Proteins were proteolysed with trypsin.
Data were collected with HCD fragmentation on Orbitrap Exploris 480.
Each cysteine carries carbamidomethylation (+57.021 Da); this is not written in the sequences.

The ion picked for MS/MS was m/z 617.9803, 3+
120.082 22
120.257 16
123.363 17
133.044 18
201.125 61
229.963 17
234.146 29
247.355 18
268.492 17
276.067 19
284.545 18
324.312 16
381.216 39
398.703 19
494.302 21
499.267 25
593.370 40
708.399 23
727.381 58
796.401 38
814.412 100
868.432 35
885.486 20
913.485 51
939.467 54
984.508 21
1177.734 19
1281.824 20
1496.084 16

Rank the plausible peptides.
1) DLNRLDSVACDVLFSK (confidence 99%)

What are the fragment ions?
234.15 = y2, 381.22 = y3, 494.30 = y4, 593.37 = y5, 708.40 = y6, 868.43 = y7, 939.47 = y8, 499.27 = b4, 727.38 = b6, 814.41 = b7, 913.49 = b8, 984.51 = b9, 796.40 = b7-H2O, 398.70 = b7-H2O²⁺, 201.13 = a2, 885.49 = a8, 276.07 = int. CD, 120.08 = immonium F, 133.04 = immonium C(cam)